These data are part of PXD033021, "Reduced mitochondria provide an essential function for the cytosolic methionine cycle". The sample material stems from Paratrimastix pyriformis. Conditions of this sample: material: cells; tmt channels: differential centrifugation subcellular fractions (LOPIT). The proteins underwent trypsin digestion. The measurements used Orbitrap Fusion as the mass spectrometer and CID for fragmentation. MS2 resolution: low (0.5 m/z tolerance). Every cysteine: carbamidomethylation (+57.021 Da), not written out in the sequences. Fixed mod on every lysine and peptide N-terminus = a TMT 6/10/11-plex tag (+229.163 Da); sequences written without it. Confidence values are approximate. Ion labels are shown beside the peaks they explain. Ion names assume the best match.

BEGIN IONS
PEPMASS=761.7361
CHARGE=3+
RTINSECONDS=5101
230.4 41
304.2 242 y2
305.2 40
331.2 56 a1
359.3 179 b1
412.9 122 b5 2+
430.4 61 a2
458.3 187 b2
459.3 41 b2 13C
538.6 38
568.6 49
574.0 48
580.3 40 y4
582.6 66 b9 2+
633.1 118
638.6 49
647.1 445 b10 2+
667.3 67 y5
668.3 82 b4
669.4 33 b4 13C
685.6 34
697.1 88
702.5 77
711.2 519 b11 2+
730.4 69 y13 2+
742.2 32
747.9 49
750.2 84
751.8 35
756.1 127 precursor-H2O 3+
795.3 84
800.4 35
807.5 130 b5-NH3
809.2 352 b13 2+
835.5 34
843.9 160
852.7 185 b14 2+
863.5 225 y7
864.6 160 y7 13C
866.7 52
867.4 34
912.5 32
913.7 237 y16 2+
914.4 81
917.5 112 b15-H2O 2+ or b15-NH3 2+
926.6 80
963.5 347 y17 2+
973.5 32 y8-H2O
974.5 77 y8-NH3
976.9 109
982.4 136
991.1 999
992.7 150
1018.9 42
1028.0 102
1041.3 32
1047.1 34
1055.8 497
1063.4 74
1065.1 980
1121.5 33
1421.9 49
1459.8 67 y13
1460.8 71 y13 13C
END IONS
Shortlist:
* EVPLRPNGAEQPVSFEER: 99%
Elemental formula: C97[13C]4H160N27[15N]O32
Monoisotopic mass: 2282.1858 Da
Error: +0.3 ppm
Explained intensity: 48%
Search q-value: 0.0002